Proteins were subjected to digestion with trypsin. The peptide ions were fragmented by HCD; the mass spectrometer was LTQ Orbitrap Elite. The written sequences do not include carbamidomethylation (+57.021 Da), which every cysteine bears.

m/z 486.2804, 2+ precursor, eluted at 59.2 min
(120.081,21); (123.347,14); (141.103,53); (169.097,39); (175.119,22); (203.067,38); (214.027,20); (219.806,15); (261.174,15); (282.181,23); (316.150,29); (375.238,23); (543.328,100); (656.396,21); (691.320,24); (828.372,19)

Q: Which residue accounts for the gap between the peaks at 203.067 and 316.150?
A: The gap comes to 113.083. The residue that fits is leucine or isoleucine (L/I), residue mass 113.084.

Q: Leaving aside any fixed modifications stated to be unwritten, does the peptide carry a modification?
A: No modifications to list.

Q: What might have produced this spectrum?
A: {"SDLLPALSR": 0.99}

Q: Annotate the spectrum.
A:
- y1, 175.119
- y3, 375.238
- y5, 543.328
- b2, 203.067
- b3, 316.150
- int PA-CO, 141.103
- int PA, 169.097
- int LPA, 282.181